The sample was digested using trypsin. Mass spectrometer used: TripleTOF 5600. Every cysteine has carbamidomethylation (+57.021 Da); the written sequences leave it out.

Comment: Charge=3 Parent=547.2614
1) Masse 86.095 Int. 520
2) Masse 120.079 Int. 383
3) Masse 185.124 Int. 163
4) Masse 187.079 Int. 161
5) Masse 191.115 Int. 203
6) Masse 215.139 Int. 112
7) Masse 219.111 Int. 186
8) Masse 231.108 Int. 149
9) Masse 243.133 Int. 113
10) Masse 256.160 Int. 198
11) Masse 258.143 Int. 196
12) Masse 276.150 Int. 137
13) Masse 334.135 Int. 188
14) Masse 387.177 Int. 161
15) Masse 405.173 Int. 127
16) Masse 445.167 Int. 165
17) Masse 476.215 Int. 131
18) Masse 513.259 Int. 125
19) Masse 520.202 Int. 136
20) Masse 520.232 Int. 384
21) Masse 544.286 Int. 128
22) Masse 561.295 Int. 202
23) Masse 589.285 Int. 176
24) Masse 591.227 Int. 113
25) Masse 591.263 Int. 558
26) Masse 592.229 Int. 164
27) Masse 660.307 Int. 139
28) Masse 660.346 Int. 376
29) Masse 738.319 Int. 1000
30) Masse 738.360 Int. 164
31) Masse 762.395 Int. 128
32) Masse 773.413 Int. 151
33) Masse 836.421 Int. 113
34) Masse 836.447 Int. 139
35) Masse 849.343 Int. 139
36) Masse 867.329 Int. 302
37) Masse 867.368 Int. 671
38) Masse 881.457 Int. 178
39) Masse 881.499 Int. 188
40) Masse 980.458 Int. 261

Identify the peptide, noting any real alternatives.
LAAFADALEFADEEK (confidence 99%)

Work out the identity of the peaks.
86.095 → imm L/I
120.079 → imm F
191.115 → internal-AF-CO
215.139 → internal-LE-CO
219.111 → internal-AF
243.133 → internal-LE
256.160 → b3
258.143 → y2-H2O
276.150 → y2
334.135 → internal-FAD
405.173 → internal-AFAD
520.232 → y4
589.285 → b6
591.263 → y5
660.346 → b7
738.319 → y6
773.413 → b8
849.343 → y7-H2O
867.368 → y7
980.458 → y8